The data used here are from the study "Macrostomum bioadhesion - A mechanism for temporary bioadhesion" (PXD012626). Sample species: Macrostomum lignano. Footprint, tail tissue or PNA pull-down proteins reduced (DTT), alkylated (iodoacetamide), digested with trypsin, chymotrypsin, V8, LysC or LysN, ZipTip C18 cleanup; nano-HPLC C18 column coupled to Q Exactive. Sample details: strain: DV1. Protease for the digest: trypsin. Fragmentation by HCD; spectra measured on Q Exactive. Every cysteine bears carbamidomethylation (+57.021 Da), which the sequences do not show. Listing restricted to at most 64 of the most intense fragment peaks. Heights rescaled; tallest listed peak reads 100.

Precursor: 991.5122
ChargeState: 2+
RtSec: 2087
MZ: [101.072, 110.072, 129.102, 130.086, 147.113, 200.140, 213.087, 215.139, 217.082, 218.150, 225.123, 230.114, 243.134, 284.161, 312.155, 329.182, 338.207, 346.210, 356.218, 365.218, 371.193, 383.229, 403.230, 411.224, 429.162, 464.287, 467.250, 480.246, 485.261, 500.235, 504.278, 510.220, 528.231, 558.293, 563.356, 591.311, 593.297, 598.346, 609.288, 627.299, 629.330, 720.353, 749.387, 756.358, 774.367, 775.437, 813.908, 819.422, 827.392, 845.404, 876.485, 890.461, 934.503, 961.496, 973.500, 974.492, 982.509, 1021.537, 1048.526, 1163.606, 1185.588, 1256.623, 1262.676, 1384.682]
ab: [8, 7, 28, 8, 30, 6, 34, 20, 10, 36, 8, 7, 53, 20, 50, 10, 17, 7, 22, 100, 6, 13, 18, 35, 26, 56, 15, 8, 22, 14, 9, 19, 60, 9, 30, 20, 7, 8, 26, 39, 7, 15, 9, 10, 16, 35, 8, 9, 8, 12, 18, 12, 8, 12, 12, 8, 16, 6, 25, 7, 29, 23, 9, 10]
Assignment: ELLELQAHSAAVESTGQAK, probability 99%
Modified residues: none; Molecular formula: C84H140N24O31; Theoretical neutral mass: 1981.0116 Da; Mass error: -0.9 ppm; Protein match: Major vault protein (A0A1I8JD39); Organism: Macrostomum lignano
Peak labels: 147.113 y1, 218.150 y2, 346.210 y3, 403.230 y4, 504.278 y5, 591.311 y6, 720.353 y7, 819.422 y8, 890.461 y9, 961.496 y10, 1048.526 y11, 1185.588 y12, 593.297 y12++, 1256.623 y13, 1384.682 y14, 749.387 y15++, 813.908 y16++, 243.134 b2, 356.218 b3, 485.261 b4, 598.346 b5, 934.503 b8, 1021.537 b9, 1163.606 b11, 1262.676 b12, 129.102 y1-H2O, 130.086 y1-NH3, 200.140 y2-H2O, 329.182 y3-NH3, 225.123 b2-H2O, 338.207 b3-H2O, 467.250 b4-H2O, 215.139 a2, 982.509 prec-H2O++, 217.082 int ES, 230.114 int SAA, 371.193 int ELQ, 101.072 imm. Q, 110.072 imm. H